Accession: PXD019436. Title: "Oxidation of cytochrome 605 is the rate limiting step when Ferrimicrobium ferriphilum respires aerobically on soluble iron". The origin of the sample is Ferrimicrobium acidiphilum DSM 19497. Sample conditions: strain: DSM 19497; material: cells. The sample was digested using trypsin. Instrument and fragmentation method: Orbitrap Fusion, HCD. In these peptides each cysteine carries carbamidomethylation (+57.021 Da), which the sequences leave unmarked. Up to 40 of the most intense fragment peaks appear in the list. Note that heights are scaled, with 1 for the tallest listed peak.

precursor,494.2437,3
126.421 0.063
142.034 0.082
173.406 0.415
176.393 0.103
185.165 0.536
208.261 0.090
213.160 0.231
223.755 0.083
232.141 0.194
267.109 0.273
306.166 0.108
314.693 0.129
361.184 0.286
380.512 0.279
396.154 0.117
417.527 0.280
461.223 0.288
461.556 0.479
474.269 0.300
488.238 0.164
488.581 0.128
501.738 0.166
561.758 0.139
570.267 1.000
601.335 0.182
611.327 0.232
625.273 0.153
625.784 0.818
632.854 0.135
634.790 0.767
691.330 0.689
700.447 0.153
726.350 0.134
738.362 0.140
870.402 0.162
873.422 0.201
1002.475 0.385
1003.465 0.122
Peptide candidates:
  VLQ(+0.98)HEFDHLEGR: high, 99%
Modified residues: deamidation on Q3; Formula: C65H97N19O21; Precursor mass error: -0.9 ppm; Explained intensity: 78%; Backbone bonds with an ion: 10 of 11; Order not shown by the fragments: G11-R12
Fragment matches: y2 (232.141), y3 (361.184), y4 (474.269), y5 (611.327), y5(2+) (306.166), y6 (726.350), y7 (873.422), y8 (1002.475), y8(2+) (501.738), y9(2+) (570.267), y9(3+) (380.512), y10(2+) (634.790), y11(2+) (691.330), y11(3+) (461.223), b2 (213.160), b7 (870.402), y9-NH3(2+) (561.758), y10-H2O(2+) (625.784), a2 (185.165), p-H2O(3+) (488.238), internal Q(+0.98)H (267.109), internal Q(+0.98)HE (396.154), y11(3+) 13C (461.556)